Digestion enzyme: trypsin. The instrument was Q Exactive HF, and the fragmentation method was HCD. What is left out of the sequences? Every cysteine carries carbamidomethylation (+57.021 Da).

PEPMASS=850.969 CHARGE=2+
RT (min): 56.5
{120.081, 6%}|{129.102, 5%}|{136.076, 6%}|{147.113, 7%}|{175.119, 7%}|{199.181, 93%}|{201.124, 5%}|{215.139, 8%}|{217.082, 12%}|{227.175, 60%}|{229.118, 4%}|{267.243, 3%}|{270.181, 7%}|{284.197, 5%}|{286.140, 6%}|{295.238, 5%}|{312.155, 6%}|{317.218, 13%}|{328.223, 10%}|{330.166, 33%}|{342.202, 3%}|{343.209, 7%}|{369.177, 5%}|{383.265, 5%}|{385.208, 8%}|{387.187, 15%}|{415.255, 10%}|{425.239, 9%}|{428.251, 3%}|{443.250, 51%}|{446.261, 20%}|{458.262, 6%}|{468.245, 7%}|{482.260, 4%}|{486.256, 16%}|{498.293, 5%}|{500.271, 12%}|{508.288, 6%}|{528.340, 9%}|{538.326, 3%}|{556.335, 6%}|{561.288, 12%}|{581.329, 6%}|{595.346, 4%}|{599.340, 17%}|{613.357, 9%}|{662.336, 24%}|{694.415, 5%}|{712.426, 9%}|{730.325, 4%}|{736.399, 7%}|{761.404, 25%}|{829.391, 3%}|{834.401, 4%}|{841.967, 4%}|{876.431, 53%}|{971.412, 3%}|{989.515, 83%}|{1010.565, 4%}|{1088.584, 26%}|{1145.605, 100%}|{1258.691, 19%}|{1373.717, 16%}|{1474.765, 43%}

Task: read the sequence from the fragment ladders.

Precursor m/z 850.969, charge 2+, neutral mass 1699.923 Da.

y series, C-terminal end first, starting from the mass of water plus a proton (19.018):
y1 147.113: +128.095 = K
y3 317.218: +170.105 = a gap that could be A + V, or G + L/I
y4 446.261: +129.043 = E
y5 561.288: +115.027 = D
y6 662.336: +101.048 = T
y7 761.404: +99.068 = V
y8 876.431: +115.027 = D
y9 989.515: +113.084 = L/I
y10 1088.584: +99.069 = V
y11 1145.605: +57.021 = G
y12 1258.691: +113.086 = L/I
y13 1373.717: +115.026 = D
y14 1474.765: +101.048 = T
What is left from the last y ion to MH+: 226.17 = possibly L/I + L/I

b ladder, read from the N-terminal end, beginning with a proton (1.007):
b2 227.175: +226.168 = possibly L/I + L/I
b3 328.223: +101.048 = T
b4 443.250: +115.027 = D
b5 556.335: +113.085 = L/I
b6 613.357: +57.022 = G
b7 712.426: +99.069 = V

Reading, N- to C-terminus: {226.168}TDLGVLDVTDE{170.105}K (unresolved stretches are given as masses). Each L may be isoleucine.

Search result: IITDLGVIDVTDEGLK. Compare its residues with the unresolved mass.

- II: calculated 226.168, observed 226.168
- GL: calculated 170.106, observed 170.105
Calculated mass 1699.924 Da; observed 1699.923 Da.

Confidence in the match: 0.99
Assignments: 129.102 (y1-H2O) | 147.113 (y1) | 199.181 (a2) | 201.124 (int(VT)) | 215.139 (int(IT)) | 217.082 (int(TD)) | 227.175 (b2) | 229.118 (int(DL)) | 270.181 (int(LGV)) | 286.140 (int(DLG)) | 312.155 (int(ITD-H2O)) | 317.218 (y3) | 328.223 (b3) | 330.166 (int(ITD)) | 383.265 (int(LGVI)) | 385.208 (int(DLGV)) | 387.187 (int(TDLG)) | 415.255 (a4) | 425.239 (b4-H2O) | 428.251 (y4-H2O) | 443.250 (b4) | 446.261 (y4) | 486.256 (y9-H2O^2) | 528.340 (a5) | 538.326 (b5-H2O) | 556.335 (b5) | 561.288 (y5) | 595.346 (b6-H2O) | 613.357 (b6) | 662.336 (y6) | 694.415 (b7-H2O) | 712.426 (b7) | 761.404 (y7) | 841.967 (parent-H2O^2) | 876.431 (y8) | 989.515 (y9) | 1088.584 (y10) | 1145.605 (y11) | 1258.691 (y12) | 1373.717 (y13) | 1474.765 (y14)